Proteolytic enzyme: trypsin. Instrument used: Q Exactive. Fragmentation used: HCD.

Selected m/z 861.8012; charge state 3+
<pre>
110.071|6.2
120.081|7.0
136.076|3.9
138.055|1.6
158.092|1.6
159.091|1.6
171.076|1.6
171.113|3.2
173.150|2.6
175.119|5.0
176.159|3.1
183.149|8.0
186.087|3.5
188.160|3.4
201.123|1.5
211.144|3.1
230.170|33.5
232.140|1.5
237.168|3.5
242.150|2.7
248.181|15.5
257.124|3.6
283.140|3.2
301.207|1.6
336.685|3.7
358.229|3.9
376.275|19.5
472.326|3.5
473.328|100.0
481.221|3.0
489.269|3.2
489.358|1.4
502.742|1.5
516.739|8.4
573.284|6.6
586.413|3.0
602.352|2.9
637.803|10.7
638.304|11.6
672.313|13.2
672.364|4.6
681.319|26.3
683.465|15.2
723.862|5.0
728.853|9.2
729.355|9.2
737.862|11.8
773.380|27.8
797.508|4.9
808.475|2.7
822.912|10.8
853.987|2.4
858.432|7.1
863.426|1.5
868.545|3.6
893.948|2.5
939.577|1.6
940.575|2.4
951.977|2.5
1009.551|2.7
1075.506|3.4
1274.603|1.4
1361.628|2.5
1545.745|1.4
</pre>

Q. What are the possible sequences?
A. [TMT6plex]-RGNDEC[Carbamidomethyl]AIESIAVAANPIPK[TMT6plex] - 0.99

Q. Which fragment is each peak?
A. 376.275 is y1 | 473.328 is y2 | 237.168 is y2 2+ | 586.413 is y3 | 683.465 is y4 | 797.508 is y5 | 868.545 is y6 | 939.577 is y7 | 672.364 is b4 | 336.685 is b4 2+ | 481.221 is b6 2+ | 516.739 is b7 2+ | 573.284 is b8 2+ | 1274.603 is b9 | 637.803 is b9 2+ | 1361.628 is b10 | 681.319 is b10 2+ | 737.862 is b11 2+ | 1545.745 is b12 | 773.380 is b12 2+ | 822.912 is b13 2+ | 858.432 is b14 2+ | 893.948 is b15 2+ | 672.313 is b10-H2O 2+ | 728.853 is b11-H2O 2+ | 729.355 is b11-NH3 2+ | 158.092 is internal-AN-CO | 171.113 is internal-AV | 183.149 is internal-PI-CO | 186.087 is internal-AN | 201.123 is internal-SI | 211.144 is internal-PI | 242.150 is internal-AVA | 257.124 is internal-AAN | 283.140 is internal-ANP | 230.170 is whole tag | 638.304 is b9 2+ 13C

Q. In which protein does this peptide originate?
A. Dipeptidyl peptidase 1 (CTSC, I3JC51), residues 437 to 456.

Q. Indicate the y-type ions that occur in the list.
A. y1, y2, y3, y4, y5, y6 and y7.

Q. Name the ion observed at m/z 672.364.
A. The signal at m/z 672.364 corresponds to b4, namely the first 4 residues (RGND), charge 1+.

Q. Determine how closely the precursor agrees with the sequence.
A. Error -2.9 ppm vs. calculated m/z 861.8037.